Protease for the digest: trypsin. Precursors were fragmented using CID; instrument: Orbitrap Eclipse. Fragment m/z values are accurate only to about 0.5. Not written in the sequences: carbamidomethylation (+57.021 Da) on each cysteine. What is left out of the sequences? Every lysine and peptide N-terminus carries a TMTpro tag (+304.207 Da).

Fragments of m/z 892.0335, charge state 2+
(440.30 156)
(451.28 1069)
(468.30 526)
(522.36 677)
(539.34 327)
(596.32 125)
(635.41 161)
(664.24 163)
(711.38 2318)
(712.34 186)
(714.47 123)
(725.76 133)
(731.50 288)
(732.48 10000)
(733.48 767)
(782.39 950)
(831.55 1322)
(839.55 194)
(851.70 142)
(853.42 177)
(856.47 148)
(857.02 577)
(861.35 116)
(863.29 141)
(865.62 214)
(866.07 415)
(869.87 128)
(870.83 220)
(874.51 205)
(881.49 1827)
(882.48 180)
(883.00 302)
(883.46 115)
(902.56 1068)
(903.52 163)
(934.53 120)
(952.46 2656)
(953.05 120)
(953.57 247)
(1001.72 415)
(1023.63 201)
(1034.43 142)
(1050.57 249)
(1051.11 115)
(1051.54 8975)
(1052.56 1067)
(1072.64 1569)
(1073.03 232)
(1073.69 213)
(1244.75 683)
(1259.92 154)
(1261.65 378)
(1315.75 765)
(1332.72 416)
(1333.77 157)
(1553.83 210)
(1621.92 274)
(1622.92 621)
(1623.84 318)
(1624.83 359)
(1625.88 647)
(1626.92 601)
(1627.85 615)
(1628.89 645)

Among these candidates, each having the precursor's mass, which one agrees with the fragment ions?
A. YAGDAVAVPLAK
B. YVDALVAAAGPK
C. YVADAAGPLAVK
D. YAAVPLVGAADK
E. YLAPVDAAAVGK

Choice A, YAGDAVAVPLAK. b and y ions matched: 20 for A, 5 for B, 6 for C, 6 for D and 5 for E.

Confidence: 99%
Assigned peaks: [(451.28, "y1"), (522.36, "y2"), (635.41, "y3"), (732.48, "y4"), (831.55, "y5"), (902.56, "y6"), (1001.72, "y7"), (1072.64, "y8"), (1244.75, "y10"), (1315.75, "y11"), (468.30, "b1"), (539.34, "b2"), (596.32, "b3"), (711.38, "b4"), (782.39, "b5"), (881.49, "b6"), (952.46, "b7"), (1051.54, "b8"), (1261.65, "b10"), (1332.72, "b11"), (440.30, "a1"), (1023.63, "a8"), (883.00, "p-H2O++"), (712.34, "b4 13C"), (733.48, "y4 13C"), (882.48, "b6 13C"), (903.52, "y6 13C"), (1052.56, "b8 13C"), (1333.77, "b11 13C")]